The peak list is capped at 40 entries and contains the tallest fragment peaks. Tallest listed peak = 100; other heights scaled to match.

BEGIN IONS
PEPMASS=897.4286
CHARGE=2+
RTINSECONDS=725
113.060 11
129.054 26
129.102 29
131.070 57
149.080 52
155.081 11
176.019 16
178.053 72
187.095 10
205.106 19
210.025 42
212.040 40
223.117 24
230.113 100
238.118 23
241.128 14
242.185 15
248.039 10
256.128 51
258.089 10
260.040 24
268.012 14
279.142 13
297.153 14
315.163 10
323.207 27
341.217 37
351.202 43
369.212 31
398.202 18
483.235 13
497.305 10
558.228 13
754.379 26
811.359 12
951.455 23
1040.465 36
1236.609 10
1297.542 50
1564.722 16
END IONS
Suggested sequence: GPTIKPC(cam)PPC(cam)KC(cam)PAPN, 0.99
Chemical formula: C76H124N22O22S3
Error: +0.2 ppm
Intensity explained: 48%
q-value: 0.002
Residues whose order the peaks leave open: G1-P2, P6-C7, P8-K11, P13-A14, P15-N16
Peak identities: b2 155.081; y2 230.113; b3-H2O 238.118; int. IK 242.185; b3 256.128; int. PC(cam) 258.089; a4 341.217; b4-H2O 351.202; b4 369.212; y4 398.202; int. KPC(cam)P 483.235; b5 497.305; y5 558.228; b7 754.379; y9 1040.465; b11 1236.609; y11 1297.542; b14 1564.722

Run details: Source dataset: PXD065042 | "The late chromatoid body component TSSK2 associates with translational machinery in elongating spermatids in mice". Sample origin: Mus musculus. Sample conditions: strain: C57BL/6; material: testis lysate; treatment: control mouse IgG immunoprecipitation; extract: co-immunoprecipitation on Protein G beads. The sample was digested using trypsin. Acquisition details: instrument Q Exactive HF, fragmentation HCD.